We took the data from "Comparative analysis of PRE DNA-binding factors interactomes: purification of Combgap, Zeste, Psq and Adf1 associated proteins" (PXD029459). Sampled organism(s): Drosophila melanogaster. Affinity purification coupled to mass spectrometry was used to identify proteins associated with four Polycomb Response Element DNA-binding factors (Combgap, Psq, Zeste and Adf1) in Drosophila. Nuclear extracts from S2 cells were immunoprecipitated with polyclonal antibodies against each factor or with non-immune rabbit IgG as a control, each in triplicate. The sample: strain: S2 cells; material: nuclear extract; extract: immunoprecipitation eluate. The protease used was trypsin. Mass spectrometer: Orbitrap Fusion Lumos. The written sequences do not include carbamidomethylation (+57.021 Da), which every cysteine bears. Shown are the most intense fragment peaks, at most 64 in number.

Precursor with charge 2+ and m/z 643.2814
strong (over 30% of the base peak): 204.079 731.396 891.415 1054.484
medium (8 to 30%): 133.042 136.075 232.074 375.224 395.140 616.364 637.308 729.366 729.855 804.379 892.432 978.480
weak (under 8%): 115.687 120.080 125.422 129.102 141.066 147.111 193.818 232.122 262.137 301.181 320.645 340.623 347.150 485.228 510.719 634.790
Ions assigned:
ion	m/z
y1-H2O	129.102
a1	133.042
immonium Y	136.075
y1	147.111
a2	204.079
b2	232.074
y2	262.137
y3	375.224
b3	395.140
y6	616.364
y7	731.396
y8	891.415
y9	1054.484
Plausible peptides:
- CAYCN[Deamidated]GAILDK - 0.99
Mods: deamidation on N5
Formula: C53H84N14O19S2
Calculated mass: 1284.5479 Da
Precursor mass error: +0.3 ppm
Bonds covered: 7 of 10
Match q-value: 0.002
Order not fixed by the main ion series: C1-A2, G6-I8